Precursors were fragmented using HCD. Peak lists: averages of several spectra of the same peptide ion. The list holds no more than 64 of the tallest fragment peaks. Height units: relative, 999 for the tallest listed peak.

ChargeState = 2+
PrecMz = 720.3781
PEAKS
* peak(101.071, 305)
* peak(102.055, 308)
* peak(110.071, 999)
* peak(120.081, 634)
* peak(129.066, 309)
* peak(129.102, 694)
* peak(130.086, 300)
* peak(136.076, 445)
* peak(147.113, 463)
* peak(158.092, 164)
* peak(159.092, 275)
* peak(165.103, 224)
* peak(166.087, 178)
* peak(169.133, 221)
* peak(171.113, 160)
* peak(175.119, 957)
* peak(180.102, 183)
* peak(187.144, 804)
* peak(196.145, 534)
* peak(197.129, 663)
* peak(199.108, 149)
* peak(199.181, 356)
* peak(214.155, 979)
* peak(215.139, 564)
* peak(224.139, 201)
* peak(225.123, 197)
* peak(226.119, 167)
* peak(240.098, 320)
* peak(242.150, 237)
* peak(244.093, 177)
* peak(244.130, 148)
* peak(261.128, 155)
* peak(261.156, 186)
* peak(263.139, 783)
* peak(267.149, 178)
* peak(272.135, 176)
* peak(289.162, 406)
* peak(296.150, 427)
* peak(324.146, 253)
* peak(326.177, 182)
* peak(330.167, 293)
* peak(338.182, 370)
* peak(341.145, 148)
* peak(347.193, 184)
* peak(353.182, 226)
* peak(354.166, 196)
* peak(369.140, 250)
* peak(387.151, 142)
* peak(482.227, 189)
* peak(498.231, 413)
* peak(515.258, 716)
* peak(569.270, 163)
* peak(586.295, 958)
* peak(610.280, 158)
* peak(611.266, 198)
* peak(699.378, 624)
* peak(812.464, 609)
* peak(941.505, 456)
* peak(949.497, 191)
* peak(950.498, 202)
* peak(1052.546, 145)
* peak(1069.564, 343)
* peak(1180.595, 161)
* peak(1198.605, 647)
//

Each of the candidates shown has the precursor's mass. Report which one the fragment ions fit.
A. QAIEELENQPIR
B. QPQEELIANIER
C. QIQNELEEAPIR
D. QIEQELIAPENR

D

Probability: 99%
Peak annotations:
101.071  a1
102.055  E immonium
158.092  y1-NH3
175.119  y1
214.155  a2
224.139  b2-H2O
225.123  b2-NH3
242.150  b2
244.093  internal-EN
272.135  y2-NH3
289.162  y2
341.145  internal-PEN
353.182  b3-H2O
354.166  b3-NH3
369.140  internal-EQE-H2O
387.151  internal-EQE
482.227  b4-NH3
498.231  y4-NH3
515.258  y4
569.270  y5-NH3
586.295  y5
610.280  b5-H2O
611.266  b5-NH3
699.378  y6
812.464  y7
941.505  y8
1052.546  y9-NH3
1069.564  y9
1180.595  y10-H2O
1198.605  y10